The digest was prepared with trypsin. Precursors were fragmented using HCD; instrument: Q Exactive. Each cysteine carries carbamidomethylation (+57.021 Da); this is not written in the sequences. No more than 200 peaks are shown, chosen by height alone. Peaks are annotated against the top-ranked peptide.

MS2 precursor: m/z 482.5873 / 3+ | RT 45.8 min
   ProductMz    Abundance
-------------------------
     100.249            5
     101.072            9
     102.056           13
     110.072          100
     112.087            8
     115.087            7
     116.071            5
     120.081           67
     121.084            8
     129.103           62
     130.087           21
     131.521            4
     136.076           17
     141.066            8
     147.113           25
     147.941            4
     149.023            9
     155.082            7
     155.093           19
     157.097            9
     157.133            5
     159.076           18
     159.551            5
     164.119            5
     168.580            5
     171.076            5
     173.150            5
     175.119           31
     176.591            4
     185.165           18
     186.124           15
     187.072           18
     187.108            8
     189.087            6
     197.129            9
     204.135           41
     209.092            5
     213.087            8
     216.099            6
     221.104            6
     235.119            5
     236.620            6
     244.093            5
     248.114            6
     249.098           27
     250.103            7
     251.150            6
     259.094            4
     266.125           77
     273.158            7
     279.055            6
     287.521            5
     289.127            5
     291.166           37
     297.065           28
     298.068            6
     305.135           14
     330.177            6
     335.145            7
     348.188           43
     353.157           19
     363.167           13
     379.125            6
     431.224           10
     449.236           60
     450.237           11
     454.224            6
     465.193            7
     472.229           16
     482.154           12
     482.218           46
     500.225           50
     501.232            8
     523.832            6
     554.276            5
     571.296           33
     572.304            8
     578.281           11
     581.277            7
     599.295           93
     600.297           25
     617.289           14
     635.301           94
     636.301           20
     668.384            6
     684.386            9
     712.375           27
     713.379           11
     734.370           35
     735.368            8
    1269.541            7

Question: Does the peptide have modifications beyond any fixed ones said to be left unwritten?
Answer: The answer is no.

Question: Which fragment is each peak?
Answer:
| m/z | ion |
|---|---|
| 147.113 | y1 |
| 204.135 | y2 |
| 291.166 | y3 |
| 348.188 | y4 |
| 449.236 | y5 |
| 578.281 | y6 |
| 635.301 | y7 |
| 734.370 | y8 |
| 266.125 | b2 |
| 353.157 | b3 |
| 500.225 | b4 |
| 599.295 | b5 |
| 712.375 | b6 |
| 129.103 | y1-H2O |
| 130.087 | y1-NH3 |
| 186.124 | y2-H2O |
| 187.108 | y2-NH3 |
| 273.158 | y3-H2O |
| 330.177 | y4-H2O |
| 431.224 | y5-H2O |
| 617.289 | y7-H2O |
| 248.114 | b2-H2O |
| 249.098 | b2-NH3 |
| 335.145 | b3-H2O |
| 581.277 | b5-H2O |
| 472.229 | a4 |
| 571.296 | a5 |
| 684.386 | a6 |
| 141.066 | internal TG-H2O |
| 157.097 | internal VG |
| 159.076 | internal TG |
| 187.072 | internal GE |
| 216.099 | internal QS |
| 363.167 | internal QSF |
| 101.072 | immonium Q |
| 102.056 | immonium E |
| 110.072 | immonium H |
| 120.081 | immonium F |
| 121.084 | immonium F isotope |
| 250.103 | b2-NH3 isotope |
| 450.237 | y5 isotope |
| 501.232 | b4 isotope |
| 572.304 | a5 isotope |
| 600.297 | b5 isotope |
| 636.301 | y7 isotope |
| 713.379 | b6 isotope |
| 735.368 | y8 isotope |

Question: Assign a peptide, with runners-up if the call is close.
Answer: HQSFVLVGETGSGK
Match confidence: near certain
Not ruled out: none found

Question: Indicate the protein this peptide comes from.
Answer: ATP-dependent RNA helicase DHX15 (DHX15, O43143), residues 153 to 166.